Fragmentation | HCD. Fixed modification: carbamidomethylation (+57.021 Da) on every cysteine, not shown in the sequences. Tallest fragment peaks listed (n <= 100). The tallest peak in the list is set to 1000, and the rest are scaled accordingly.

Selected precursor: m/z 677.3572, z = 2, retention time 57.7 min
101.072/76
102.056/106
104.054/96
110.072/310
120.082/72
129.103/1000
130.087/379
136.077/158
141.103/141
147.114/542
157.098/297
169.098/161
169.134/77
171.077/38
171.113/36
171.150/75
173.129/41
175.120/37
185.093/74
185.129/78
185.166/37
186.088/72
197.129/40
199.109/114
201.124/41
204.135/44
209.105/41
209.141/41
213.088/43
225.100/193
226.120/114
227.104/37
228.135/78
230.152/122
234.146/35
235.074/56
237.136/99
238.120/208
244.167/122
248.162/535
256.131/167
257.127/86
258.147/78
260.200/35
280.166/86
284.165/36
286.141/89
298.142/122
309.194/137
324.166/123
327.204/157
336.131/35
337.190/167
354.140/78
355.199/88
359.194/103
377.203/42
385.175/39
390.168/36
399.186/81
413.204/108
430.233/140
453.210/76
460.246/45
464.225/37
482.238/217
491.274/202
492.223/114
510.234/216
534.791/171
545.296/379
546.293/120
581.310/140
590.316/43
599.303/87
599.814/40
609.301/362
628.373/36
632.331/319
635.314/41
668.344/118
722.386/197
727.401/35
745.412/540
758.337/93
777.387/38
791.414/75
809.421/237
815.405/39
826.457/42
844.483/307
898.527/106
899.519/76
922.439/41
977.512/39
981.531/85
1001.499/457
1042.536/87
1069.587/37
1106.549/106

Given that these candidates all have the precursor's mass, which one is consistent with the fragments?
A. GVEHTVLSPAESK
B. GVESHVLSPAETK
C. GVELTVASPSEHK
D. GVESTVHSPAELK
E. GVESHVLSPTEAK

B fits best. b and y ions matched to peaks: 6 for A, 17 for B, 5 for C, 9 for D and 15 for E.

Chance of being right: 99%
Peaks accounted for:
y1	147.11
y2	248.16
y3	377.20
y5	545.30
y6	632.33
y7	745.41
y8	844.48
y9(2+)	491.27
y10(2+)	534.79
b2	157.10
b3	286.14
b5	510.23
b6	609.30
b7	722.39
b8	809.42
b10	977.51
b11	1106.55
y1-NH3	130.09
y2-H2O	230.15
y3-H2O	359.19
y4-H2O	430.23
y7-H2O	727.40
b5-H2O	492.22
b8-H2O	791.41
a2	129.10
a3	258.15
a5	482.24
a6	581.31
int. PA-CO	141.10
int. PA	169.10
int. LS-CO	173.13
int. SP	185.09
int. LS	201.12
int. HV-CO	209.14
int. SH	225.10
int. HV	237.14
int. SPA-H2O	238.12
int. SPA	256.13
int. PAE	298.14
int. SHV	324.17
int. ESH-H2O	336.13
int. ESH	354.14
int. SPAE	385.18
int. PAET	399.19
int. VESH	453.21
imm(E)	102.06
imm(H)	110.07